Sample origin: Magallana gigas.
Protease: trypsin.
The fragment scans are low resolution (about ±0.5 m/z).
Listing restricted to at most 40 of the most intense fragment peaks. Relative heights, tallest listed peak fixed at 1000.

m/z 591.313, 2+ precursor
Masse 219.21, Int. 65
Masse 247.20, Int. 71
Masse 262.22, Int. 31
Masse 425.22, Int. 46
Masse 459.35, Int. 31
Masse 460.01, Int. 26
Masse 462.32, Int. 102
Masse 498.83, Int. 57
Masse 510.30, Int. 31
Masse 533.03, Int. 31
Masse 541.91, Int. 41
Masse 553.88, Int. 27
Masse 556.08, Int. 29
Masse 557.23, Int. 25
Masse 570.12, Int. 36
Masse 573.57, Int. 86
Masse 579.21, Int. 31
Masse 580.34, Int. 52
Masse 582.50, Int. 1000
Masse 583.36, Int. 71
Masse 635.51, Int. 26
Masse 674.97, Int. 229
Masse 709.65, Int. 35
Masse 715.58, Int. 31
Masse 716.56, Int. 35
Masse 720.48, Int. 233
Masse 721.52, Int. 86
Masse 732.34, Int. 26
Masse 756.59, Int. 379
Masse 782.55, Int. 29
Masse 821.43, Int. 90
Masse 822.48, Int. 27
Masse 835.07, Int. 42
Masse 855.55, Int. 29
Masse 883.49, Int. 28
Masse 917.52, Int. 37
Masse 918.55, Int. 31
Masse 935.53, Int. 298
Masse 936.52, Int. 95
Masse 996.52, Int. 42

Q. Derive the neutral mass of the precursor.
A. That works out to 1180.611 Da: (m/z − 1.00728) × 2.

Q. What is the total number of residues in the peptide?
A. Peptide length = 10 residues.

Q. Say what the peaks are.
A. y4 at 510.30 | y6 at 720.48 | y7 at 821.43 | y8 at 935.53 | y9++ at 541.91 | b2 at 247.20 | b4 at 462.32 | a2 at 219.21 | prec-H2O++ at 582.50 | y6 isotope at 721.52 | y7 isotope at 822.48 | y8 isotope at 936.52

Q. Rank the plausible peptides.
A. VFNTPIDFTK
Conf.: 99%

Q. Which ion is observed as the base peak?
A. Ion: prec-H2O++. m/z: 582.50. Corresponds to the whole peptide after loss of water.